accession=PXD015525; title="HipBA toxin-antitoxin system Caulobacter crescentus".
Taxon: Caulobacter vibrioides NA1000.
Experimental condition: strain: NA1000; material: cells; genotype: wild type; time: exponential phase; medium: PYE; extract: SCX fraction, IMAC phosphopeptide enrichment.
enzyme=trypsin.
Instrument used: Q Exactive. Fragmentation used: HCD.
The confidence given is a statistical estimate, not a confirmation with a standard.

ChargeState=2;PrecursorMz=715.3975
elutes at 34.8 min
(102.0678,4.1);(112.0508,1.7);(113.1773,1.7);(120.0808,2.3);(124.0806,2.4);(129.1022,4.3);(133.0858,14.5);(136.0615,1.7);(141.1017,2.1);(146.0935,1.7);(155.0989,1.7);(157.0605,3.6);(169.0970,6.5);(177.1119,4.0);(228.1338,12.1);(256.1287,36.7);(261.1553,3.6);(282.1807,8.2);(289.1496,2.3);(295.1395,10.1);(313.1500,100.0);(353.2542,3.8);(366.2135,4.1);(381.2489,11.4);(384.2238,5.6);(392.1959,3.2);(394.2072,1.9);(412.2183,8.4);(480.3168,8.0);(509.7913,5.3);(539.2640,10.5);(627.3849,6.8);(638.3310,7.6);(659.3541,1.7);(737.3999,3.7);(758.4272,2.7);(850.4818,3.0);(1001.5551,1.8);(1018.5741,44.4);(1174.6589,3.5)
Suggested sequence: [+27.9949]-QVGVPALVVFMNK (fairly high)
Mods: formylation on the N-terminus; Molecular formula: C66H108N16O17S; Intensity explained: 87%; Backbone bonds with an ion: 10 of 12; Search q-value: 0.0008; Organism: Caulobacter vibrioides; Stretches of unproven order: P5-A6, N12-K13
Peak labels: b3 (313.1500), y9 (1018.5741), b2 (256.1287), a2 (228.1338), int. VPAL (381.2489), y4 (539.2640), b3-H2O (295.1395), b4 (412.2183), int. PAL (282.1807), int. PALVV (480.3168), y5 (638.3310), int. PALVVF (627.3849), int. PA (169.0970), a4 (384.2238), y9^2+ (509.7913), y1-H2O (129.1022), y6 (737.3999), y2 (261.1553), b1 (157.0605), y11 (1174.6589), y3 (392.1959), y7 (850.4818), imm(F) (120.0808), int. PA-CO (141.1017), b4-H2O (394.2072), y9-NH3 (1001.5551)